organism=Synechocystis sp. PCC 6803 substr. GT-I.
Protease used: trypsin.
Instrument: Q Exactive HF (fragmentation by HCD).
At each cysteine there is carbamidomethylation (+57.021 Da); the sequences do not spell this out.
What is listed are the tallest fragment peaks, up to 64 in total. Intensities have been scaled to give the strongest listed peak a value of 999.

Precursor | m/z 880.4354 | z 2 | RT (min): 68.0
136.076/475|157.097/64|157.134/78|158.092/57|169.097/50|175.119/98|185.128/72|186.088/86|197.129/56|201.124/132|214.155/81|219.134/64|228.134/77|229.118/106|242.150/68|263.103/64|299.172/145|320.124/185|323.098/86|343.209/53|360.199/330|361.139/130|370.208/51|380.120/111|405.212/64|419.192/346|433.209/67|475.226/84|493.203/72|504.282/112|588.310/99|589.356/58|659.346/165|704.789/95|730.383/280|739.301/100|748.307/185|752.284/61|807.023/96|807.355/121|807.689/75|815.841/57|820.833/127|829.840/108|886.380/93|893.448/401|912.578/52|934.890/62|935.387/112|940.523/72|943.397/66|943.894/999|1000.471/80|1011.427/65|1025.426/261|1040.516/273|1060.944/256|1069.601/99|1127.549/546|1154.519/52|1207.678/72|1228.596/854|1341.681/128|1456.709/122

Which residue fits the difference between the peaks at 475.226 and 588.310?
The gap comes to 113.084. The residue that fits is leucine or isoleucine (L/I), residue mass 113.084.

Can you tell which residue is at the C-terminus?
R, that is, arginine.

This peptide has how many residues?
Residue count: 16.

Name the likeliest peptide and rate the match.
VGFDITSFYAALDGQR, probability 0.99

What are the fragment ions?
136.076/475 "imm. Y"|157.097/64 "b2"|157.134/78 "AL-CO internal"|158.092/57 "y1-NH3"|169.097/50 "unknown"|175.119/98 "y1"|185.128/72 "AL internal"|186.088/86 "GQ internal"|197.129/56 "unknown"|201.124/132 "DI-CO internal"|214.155/81 "unknown"|219.134/64 "unknown"|228.134/77 "unknown"|229.118/106 "DI internal"|242.150/68 "unknown"|263.103/64 "FD internal"|299.172/145 "unknown"|320.124/185 "GFD internal"|323.098/86 "unknown"|343.209/53 "unknown"|360.199/330 "y3"|361.139/130 "unknown"|370.208/51 "unknown"|380.120/111 "unknown"|405.212/64 "unknown"|419.192/346 "b4"|433.209/67 "GFDI internal"|475.226/84 "y4"|493.203/72 "unknown"|504.282/112 "unknown"|588.310/99 "y5"|589.356/58 "unknown"|659.346/165 "y6"|704.789/95 "unknown"|730.383/280 "y7"|739.301/100 "unknown"|748.307/185 "unknown"|752.284/61 "unknown"|807.023/96 "unknown"|807.355/121 "unknown"|807.689/75 "unknown"|815.841/57 "unknown"|820.833/127 "unknown"|829.840/108 "unknown"|886.380/93 "unknown"|893.448/401 "y8"|912.578/52 "unknown"|934.890/62 "unknown"|935.387/112 "unknown"|940.523/72 "unknown"|943.397/66 "unknown"|943.894/999 "unknown"|1000.471/80 "unknown"|1011.427/65 "unknown"|1025.426/261 "unknown"|1040.516/273 "y9"|1060.944/256 "unknown"|1069.601/99 "unknown"|1127.549/546 "y10"|1154.519/52 "unknown"|1207.678/72 "unknown"|1228.596/854 "y11"|1341.681/128 "y12"|1456.709/122 "y13"

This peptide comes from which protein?
Slr6056 protein (slr6056, Q6YRU8), residues 4 to 19.